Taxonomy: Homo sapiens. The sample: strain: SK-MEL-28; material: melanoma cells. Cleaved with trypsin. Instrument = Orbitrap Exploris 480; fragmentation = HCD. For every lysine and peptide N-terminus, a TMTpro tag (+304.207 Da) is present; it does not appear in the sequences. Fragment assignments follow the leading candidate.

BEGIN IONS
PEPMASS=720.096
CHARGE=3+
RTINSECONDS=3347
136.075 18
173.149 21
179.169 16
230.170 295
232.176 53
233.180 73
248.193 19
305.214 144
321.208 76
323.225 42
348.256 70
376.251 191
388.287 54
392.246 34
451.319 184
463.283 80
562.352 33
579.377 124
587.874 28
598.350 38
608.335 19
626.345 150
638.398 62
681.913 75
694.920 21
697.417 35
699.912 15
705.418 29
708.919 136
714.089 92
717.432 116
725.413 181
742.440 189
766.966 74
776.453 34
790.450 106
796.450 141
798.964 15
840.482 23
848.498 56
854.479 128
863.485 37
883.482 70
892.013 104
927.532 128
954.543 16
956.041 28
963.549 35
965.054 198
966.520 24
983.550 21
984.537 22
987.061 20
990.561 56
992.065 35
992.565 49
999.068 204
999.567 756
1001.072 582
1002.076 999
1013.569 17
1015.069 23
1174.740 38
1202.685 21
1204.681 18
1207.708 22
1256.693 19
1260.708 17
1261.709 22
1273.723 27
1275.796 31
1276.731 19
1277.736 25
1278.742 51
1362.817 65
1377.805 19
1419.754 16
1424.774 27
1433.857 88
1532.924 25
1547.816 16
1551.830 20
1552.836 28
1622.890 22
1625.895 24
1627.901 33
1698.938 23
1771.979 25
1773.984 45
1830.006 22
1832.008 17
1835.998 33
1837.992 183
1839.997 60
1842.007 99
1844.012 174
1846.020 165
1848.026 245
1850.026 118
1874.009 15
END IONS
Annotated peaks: 451.32 = y1 +K, 579.38 = y2 +Q, 742.44 = y3 +Y, 1174.74 = y4 +K, 587.87 = y4++, 1275.80 = y5 +T, 638.40 = y5++, 1362.82 = y6 +S, 681.91 = y6++, 1433.86 = y7 +A, 717.43 = y7++, 1532.92 = y8 +V, 766.97 = y8++, 848.50 = y9++ +Y, 892.01 = y10++ +S, 376.25 = b1 +A, 463.28 = b2 +S, 626.35 = b3 +Y, 725.41 = b4 +V, 796.45 = b5 +A, 883.48 = b6 +S, 984.54 = b7 +T, 708.92 = b8++ +K, 790.45 = b9++ +Y, 854.48 = b10++ +Q, 562.35 = y2-NH3, 608.34 = b3-H2O, 966.52 = b7-H2O, 699.91 = b8-H2O++, 348.26 = a1, 598.35 = a3, 697.42 = a4, 714.09 = prec-H2O+++, 136.08 = immonium Y, 305.21 = tag ion
Rank 1: ASYVASTKYQK
Posterior probability: 99%
Modified residues: only the fixed ones | Explained intensity: 34% | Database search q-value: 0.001 | Measured neutral mass: 2157.266 Da